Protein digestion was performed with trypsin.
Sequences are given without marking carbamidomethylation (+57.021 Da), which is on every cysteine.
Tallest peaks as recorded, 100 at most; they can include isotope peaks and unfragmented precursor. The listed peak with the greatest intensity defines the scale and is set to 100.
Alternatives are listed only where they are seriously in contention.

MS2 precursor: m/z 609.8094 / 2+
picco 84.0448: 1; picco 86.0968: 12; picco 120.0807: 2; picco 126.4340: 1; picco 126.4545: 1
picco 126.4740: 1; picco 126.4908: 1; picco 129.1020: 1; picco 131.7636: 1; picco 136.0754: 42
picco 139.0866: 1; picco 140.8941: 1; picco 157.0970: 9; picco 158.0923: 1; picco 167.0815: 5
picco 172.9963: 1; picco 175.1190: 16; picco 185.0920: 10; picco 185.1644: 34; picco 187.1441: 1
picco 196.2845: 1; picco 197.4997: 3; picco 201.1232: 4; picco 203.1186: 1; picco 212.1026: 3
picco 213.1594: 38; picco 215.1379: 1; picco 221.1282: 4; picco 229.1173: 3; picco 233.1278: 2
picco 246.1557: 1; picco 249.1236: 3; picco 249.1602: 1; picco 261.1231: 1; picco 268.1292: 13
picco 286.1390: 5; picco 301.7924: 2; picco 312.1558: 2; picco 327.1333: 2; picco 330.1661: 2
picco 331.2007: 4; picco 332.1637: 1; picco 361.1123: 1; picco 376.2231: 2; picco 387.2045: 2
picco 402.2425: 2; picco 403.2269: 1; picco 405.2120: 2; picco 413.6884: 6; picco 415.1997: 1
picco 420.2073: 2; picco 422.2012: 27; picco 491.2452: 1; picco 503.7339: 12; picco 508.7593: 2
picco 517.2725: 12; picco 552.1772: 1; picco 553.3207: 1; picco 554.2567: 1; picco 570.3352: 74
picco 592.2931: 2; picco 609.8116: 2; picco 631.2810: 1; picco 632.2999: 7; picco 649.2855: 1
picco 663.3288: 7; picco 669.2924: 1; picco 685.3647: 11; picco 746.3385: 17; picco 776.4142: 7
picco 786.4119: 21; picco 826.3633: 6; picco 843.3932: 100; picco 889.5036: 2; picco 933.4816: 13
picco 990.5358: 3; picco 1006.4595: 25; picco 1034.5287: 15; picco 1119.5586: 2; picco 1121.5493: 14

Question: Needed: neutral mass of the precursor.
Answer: The neutral mass is 1217.604 Da, from (m/z − 1.00728) × 2.

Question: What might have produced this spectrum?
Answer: PSTFTDPAGVAR
Probability correct: 0.99

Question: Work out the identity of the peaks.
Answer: 120.0807 is imm. F, 157.0970 is a2, 158.0923 is y1-NH3, 167.0815 is b2-H2O, 175.1190 is y1, 185.0920 is b2, 246.1557 is y2, 268.1292 is b3-H2O, 286.1390 is b3, 402.2425 is y4, 415.1997 is b4-H2O, 508.7593 is y10-H2O++, 570.3352 is y6, 609.8116 is precursor++, 631.2810 is b6-H2O, 649.2855 is b6, 685.3647 is y7, 746.3385 is b7, 786.4119 is y8, 933.4816 is y9, 1034.5287 is y10, 1121.5493 is y11

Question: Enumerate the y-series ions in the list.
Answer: y1, y2, y4, y6, y7, y8, y9, y10 and y11.

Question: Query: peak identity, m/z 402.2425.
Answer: Identity of m/z 402.2425: y4 - the last 4 residues (GVAR), charge 1+.

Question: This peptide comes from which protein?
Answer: histone deacetylase (SMACR_01503, A0A8S8ZF22), residues 2 to 13.

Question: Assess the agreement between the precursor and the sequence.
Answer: The calculated m/z comes out at 609.8093, for an error of +0.2 ppm.